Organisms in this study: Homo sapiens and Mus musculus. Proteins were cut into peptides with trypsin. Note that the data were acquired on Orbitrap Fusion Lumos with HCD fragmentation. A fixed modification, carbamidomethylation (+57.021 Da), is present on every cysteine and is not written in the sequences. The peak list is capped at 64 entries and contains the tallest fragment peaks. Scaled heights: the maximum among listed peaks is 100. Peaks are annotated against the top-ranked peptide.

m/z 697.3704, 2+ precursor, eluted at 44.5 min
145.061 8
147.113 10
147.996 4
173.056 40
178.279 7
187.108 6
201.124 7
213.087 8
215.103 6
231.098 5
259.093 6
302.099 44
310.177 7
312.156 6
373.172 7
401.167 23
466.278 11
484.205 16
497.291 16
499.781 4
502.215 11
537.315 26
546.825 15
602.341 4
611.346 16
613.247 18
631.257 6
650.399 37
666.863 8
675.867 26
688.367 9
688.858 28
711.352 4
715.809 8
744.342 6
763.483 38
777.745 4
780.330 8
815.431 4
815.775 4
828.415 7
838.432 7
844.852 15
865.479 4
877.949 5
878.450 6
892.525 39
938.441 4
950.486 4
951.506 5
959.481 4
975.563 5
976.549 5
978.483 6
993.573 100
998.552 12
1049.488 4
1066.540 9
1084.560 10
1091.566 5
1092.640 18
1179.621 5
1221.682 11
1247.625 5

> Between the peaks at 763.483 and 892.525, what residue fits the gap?
Gap 129.042: glutamate (E), residue mass 129.043.

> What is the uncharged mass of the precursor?
Neutral mass = 2 × (m/z − 1.00728) = 1392.726 Da.

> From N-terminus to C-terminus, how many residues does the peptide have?
A total of 11 residues.

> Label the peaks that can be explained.
mz,ion
145.06,a1
147.11,y1
173.06,b1
201.12,int. VT
213.09,int. TE-H2O
231.10,int. TE
302.10,b2
310.18,y2
373.17,a3
401.17,b3
466.28,y3
484.21,b4-H2O
497.29,y8++
502.22,b4
537.32,y4
546.83,y9++
602.34,y10-H2O++
611.35,y10++
613.25,b5-H2O
631.26,b5
650.40,y5
688.37,parent-H2O++
688.86,parent-NH3++
744.34,b6
763.48,y6
892.53,y7
975.56,y8-H2O
976.55,y8-NH3
993.57,y8
1084.56,b9
1092.64,y9
1221.68,y10
1247.63,b10

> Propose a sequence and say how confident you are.
1) [Carbamyl]-EEVTELLARYK (90%)

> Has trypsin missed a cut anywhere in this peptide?
The missed-cleavage count is 1, with no cut after R9.

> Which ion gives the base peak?
The ion y8 accounts for m/z 993.573: the last 8 residues (TELLARYK), charge 1+.

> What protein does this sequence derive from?
DNA-directed RNA polymerases I, II, and III subunit RPABC1 (POLR2E, P19388, Homo sapiens), residues 154 to 164 (other genes whose proteins hold it: 1).